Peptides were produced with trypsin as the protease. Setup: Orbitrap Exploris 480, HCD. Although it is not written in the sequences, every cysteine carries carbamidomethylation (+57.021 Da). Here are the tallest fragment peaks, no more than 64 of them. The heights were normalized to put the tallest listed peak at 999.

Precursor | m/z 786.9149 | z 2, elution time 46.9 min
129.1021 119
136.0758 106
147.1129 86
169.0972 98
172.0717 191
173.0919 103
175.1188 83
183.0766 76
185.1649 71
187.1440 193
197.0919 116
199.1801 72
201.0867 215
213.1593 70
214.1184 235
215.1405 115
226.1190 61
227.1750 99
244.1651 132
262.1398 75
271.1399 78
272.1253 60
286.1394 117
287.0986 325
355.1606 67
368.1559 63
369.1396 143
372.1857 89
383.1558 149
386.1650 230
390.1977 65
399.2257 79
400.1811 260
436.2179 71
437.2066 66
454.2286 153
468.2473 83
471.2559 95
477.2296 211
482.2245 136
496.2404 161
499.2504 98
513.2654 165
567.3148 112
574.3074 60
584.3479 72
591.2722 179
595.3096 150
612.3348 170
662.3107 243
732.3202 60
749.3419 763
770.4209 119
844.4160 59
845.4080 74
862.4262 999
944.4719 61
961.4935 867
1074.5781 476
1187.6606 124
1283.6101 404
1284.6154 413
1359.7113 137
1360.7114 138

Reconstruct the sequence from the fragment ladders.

Neutral mass 1571.815 Da (precursor m/z 786.9149, 2+).

For the y series, read from the C-terminus and start from water plus a proton (19.018):
y1 147.1129: +128.0951 = K
y2 262.1398: +115.0269 = D
y3 390.1977: +128.0579 = Q
y4 477.2296: +87.0319 = S
y5 591.2722: +114.0426 = N
y6 662.3107: +71.0385 = A
y7 749.3419: +87.0312 = S
y8 862.4262: +113.0843 = L/I
y9 961.4935: +99.0673 = V
y10 1074.5781: +113.0846 = L/I
y11 1187.6606: +113.0825 = L/I
y13 1359.7113: +172.0507 = a gap, perhaps D + G
Delta mass, final y ion to intact peptide (MH+): 213.11 = a gap, perhaps G + R, or N + V

Take a proton (1.007) as the start and read the b series from the N-terminus:
b2 214.1184: +213.1111 = a gap, perhaps G + R, or N + V
b3 271.1399: +57.0215 = G
b4 386.1650: +115.0251 = D
b5 499.2504: +113.0854 = L/I
b6 612.3348: +113.0844 = L/I

From these steps alone: (213.1111 Da)GDLLVLSANSQDK. L is written for L/I.

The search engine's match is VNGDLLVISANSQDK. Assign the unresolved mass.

- VN: calculated 213.111, observed 213.1111
Whole peptide: calculated 1571.816 Da, measured 1571.815.

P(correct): 98%
Assignments:
y1-H2O	129.1021
y1	147.1129
int(NG)	172.0717
int(LV-CO)	185.1649
b2-NH3	197.0919
int(LL-CO)	199.1801
int(LV)	213.1593
b2	214.1184
int(LL)	227.1750
y2	262.1398
b3	271.1399
int(GDL)	286.1394
int(NGD)	287.0986
b4-H2O	368.1559
b4-NH3	369.1396
y3-H2O	372.1857
b4	386.1650
y3	390.1977
int(GDLL)	399.2257
int(NGDL)	400.1811
a5	471.2559
y4	477.2296
b5-NH3	482.2245
b5	499.2504
y5	591.2722
b6-NH3	595.3096
b6	612.3348
y6	662.3107
y7-NH3	732.3202
y7	749.3419
y8-H2O	844.4160
y8	862.4262
y9-NH3	944.4719
y9	961.4935
y10	1074.5781
y11	1187.6606
y13	1359.7113
y13 iso1	1360.7114